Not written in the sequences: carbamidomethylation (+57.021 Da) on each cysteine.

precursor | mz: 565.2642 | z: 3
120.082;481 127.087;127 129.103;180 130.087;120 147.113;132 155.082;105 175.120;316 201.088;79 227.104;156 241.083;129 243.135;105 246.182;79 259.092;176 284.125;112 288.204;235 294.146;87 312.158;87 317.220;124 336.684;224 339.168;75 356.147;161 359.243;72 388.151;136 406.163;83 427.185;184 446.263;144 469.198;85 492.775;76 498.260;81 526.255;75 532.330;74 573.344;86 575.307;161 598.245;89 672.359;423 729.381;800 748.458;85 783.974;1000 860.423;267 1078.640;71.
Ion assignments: [(147.113, "y(1)"), (246.182, "y(2)"), (317.220, "y(3)"), (446.263, "y(4)"), (575.307, "y(5)"), (672.359, "y(6)"), (336.684, "y(6)^2+"), (729.381, "y(7)"), (860.423, "y(8)"), (129.103, "y(1)-H2O"), (130.087, "y(1)-NH3"), (469.198, "b(4)-H2O"), (598.245, "b(5)-H2O"), (127.087, "internal GP-CO"), (155.082, "internal GP"), (201.088, "internal EA"), (227.104, "internal PE"), (241.083, "internal EE-H2O"), (243.135, "internal IE"), (259.092, "internal EE"), (284.125, "internal GPE"), (356.147, "internal PEE"), (388.151, "internal EEF-H2O"), (406.163, "internal EEF"), (427.185, "internal PEEA"), (526.255, "internal PEEAV"), (120.082, "imm(F)")]
Possible identities: {"EN(+0.98)IEEFAMGPEEAVK": "75%", "ENIEEFAMGPEEAVK with an M+1 precursor": "20%"}
Protein: Armadillo repeat-containing protein 6 (ARMC6, Q6NXE6); Taxon: Homo sapiens

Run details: Taxonomy: Homo sapiens. The digestion used trypsin. Fragmentation method: HCD.